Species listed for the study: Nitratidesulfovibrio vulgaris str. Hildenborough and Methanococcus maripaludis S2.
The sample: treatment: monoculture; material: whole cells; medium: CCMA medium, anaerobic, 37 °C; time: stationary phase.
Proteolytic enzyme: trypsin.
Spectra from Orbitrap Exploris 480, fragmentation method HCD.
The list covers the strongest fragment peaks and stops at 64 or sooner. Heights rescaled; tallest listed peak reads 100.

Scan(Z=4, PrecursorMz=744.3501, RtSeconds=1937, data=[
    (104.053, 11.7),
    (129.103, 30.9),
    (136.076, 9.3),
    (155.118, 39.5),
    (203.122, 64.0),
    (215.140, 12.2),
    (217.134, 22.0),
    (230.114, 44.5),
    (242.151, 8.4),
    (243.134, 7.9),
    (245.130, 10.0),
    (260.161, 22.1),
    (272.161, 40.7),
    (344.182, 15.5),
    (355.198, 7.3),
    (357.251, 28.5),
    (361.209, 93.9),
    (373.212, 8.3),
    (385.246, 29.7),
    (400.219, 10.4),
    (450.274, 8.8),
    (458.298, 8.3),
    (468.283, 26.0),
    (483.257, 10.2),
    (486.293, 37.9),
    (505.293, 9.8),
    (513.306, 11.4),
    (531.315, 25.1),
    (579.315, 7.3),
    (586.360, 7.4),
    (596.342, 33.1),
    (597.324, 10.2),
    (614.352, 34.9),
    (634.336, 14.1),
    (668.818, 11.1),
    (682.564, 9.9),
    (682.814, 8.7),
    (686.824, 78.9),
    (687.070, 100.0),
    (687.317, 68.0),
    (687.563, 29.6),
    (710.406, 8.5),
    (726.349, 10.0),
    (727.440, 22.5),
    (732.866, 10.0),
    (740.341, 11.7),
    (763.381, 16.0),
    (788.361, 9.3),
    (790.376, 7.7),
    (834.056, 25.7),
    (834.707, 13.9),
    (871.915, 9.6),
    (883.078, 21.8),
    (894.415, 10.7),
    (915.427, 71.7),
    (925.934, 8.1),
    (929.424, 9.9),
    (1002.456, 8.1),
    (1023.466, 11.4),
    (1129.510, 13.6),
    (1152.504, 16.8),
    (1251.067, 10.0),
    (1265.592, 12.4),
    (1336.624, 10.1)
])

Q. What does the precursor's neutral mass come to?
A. Neutral mass = 4 × (m/z − 1.00728) = 2973.371 Da.

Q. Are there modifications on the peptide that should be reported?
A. No.

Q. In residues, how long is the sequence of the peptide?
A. The peptide is 26 residues long.

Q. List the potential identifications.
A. VMPFGGKGEDVDYDKALEEMEEMKAR (99%)

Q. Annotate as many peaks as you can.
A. 505.293 -> y4 | 634.336 -> y5 | 763.381 -> y6 | 894.415 -> y7 | 1023.466 -> y8 | 1152.504 -> y9 | 1265.592 -> y10 | 1336.624 -> y11 | 668.818 -> y11++ | 732.866 -> y12++ | 790.376 -> y13++ | 871.915 -> y14++ | 929.424 -> y15++ | 1129.510 -> y19++ | 834.056 -> y22+++ | 883.078 -> y23+++ | 915.427 -> y24+++ | 686.824 -> y24++++ | 203.122 -> a2 | 104.053 -> M immonium | 136.076 -> Y immonium | 687.070 -> y24++++ iso1 | 687.317 -> y24++++ iso2 | 687.563 -> y24++++ iso3